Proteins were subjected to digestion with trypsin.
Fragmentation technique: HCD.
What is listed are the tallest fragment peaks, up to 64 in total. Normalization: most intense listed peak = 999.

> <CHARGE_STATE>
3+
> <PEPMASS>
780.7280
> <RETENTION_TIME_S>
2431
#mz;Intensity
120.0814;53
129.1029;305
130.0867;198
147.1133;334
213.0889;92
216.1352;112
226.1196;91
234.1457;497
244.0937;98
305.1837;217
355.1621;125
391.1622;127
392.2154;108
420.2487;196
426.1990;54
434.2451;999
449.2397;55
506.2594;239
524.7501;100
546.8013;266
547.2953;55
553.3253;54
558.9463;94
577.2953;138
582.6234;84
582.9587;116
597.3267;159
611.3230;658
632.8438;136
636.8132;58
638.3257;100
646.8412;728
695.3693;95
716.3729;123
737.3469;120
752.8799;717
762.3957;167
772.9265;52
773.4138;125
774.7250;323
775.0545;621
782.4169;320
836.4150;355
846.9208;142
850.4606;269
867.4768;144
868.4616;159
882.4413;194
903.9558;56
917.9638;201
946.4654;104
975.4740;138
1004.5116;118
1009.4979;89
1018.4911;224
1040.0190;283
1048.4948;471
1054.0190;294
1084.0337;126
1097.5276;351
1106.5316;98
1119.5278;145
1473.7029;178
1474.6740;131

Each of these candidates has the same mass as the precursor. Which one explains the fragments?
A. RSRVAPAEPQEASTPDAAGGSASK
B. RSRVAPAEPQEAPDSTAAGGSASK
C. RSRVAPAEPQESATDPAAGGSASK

B, sequence RSRVAPAEPQEAPDSTAAGGSASK. Matched b and y ions: 24 for A, 26 for B and 21 for C.

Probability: 99%
Peaks accounted for:
129.1029,y1-H2O
130.0867,y1-NH3
147.1133,y1
213.0889,int(PD)
216.1352,y2-H2O
226.1196,int(PQ)
234.1457,y2
305.1837,y3
355.1621,int(EPQ)
392.2154,y4
426.1990,int(AEPQ)
434.2451,b8^2
449.2397,y5
506.2594,y6
524.7501,y12^2
546.8013,b10^2
553.3253,b5-NH3
577.2953,y7
611.3230,b11^2
638.3257,b12-NH3^2
646.8412,b12^2
695.3693,b13^2
737.3469,y16^2
752.8799,b14^2
774.7250,precursor-H2O^3
775.0545,precursor-NH3^3
836.4150,y10
846.9208,b16^2
850.4606,b8-NH3
867.4768,b8
882.4413,b17^2
917.9638,b18^2
946.4654,b19^2
1009.4979,b21-H2O^2
1018.4911,b21^2
1040.0190,y22-H2O^2
1048.4948,y12
1054.0190,b22^2
1097.5276,b23^2
1119.5278,y13